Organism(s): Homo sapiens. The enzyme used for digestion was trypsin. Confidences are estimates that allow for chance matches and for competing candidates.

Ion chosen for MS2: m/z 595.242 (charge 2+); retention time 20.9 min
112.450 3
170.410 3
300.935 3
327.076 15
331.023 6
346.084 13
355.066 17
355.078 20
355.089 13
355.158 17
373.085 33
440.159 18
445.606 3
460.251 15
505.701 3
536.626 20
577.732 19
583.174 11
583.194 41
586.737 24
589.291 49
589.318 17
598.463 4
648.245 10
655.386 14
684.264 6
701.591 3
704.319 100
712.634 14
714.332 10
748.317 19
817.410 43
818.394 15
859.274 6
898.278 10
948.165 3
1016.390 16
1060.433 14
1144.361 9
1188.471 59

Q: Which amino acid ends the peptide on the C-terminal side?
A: Arginine, written R.

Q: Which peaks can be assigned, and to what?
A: 460.251 -> y4, 589.291 -> y5, 704.319 -> y6, 817.410 -> y7, 1060.433 -> y8, 859.274 -> b6, 355.066 -> b2-H2O, 583.174 -> b4-H2O, 898.278 -> b7-H2O

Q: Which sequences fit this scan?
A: EY[Phospho]IDEEGVR
Certainty: 0.99

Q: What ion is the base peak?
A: Peak m/z 704.319 -> y6: the last 6 residues (DEEGVR), charge 1+.